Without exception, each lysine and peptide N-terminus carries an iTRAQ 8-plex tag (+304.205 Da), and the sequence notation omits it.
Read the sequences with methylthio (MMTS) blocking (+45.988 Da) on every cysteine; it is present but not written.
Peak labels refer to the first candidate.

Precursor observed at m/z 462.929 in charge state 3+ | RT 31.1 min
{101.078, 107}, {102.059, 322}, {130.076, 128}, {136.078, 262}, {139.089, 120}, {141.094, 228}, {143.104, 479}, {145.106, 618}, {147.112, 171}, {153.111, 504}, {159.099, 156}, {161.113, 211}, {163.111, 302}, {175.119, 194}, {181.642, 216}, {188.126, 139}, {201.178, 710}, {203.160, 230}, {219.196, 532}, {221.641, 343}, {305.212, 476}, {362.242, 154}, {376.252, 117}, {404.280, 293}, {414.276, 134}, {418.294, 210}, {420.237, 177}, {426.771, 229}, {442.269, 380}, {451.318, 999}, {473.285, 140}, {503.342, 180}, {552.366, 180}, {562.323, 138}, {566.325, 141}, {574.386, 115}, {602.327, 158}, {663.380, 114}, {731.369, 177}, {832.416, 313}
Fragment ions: [(175.119, "y1+"), (221.641, "b1++"), (305.212, "tag ion"), (414.276, "a1+"), (442.269, "b1+"), (473.285, "y4+"), (602.327, "y5+"), (731.369, "y6+"), (832.416, "y7+")]
Peptide call: HLTEEALNR 99%
Intensity explained: 21% | Cleavages seen: 6 of 8 | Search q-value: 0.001 | Observed mass: 1385.765 Da

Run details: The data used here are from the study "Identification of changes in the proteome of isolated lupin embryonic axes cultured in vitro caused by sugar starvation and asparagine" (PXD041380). The study's record names Lupinus albus and Lupinus mutabilis. Conditions of this sample: material: embryonic axes; time: 96 h in vitro culture; medium: Heller medium. The digesting enzyme was trypsin. Spectra were acquired on Q Exactive.